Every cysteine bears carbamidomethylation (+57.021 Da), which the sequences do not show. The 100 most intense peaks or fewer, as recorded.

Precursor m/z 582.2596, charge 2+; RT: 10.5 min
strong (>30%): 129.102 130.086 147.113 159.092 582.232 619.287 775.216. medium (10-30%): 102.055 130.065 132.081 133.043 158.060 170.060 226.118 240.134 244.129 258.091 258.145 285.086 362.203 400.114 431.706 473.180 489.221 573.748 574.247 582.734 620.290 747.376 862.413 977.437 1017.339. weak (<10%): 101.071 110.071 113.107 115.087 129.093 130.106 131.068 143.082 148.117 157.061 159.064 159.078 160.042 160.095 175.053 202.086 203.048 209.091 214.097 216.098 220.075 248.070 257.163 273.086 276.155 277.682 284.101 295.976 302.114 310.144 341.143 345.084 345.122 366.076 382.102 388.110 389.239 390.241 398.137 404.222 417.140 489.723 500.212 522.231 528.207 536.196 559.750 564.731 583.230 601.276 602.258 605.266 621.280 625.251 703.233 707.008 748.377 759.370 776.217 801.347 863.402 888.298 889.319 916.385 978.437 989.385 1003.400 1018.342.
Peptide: WN[+0.9840]DKPCSQK
Match probability: 0.99
Mods: deamidation on N2 | Calculated monoisotopic mass: 1162.5077 Da | Precursor error: -2.6 ppm | Matched intensity: 60% | Bonds covered: 7 of 8 | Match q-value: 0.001 | Source protein: Lectin (LOC106597314, A0A1S3QVR5) | Location: 158-166 | Taxon: Salmo salar | Precursor neutral mass: 1162.505 Da | Order taken from the database: S7-Q8
Peak labels:
immonium Q 101.071
y1-18 129.102
y1-17 130.086
y1-18+i 130.106
immonium C(cam) 133.043
y1 147.113
y1+i 148.117
immonium W 159.092
immonium W+i 160.095
internal-SQ 216.098
internal-CS-28 220.075
internal-DK 244.129
internal-CS 248.070
y2-18 257.163
internal-PC 258.091
y2-17 258.145
b2-18 284.101
b2-17 285.086
b2 302.114
y5^2 310.144
internal-PCS 345.122
y3 362.203
b3-17 400.114
b3 417.140
y7^2 431.706
internal-PCSQ 473.180
y8^2 489.221
y8^2+i 489.723
y4 522.231
b4-17 528.207
prec-17^2 573.748
prec-17^2+i 574.247
y5-18 601.276
y5-17 602.258
y5 619.287
y5+i 620.290
b5-17 625.251
y6 747.376
y6+i 748.377
y7 862.413
y8 977.437
y8+i 978.437

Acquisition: Origin (species): Salmo salar. Protease for the digest: trypsin. Which instrument and fragmentation? Q Exactive and HCD.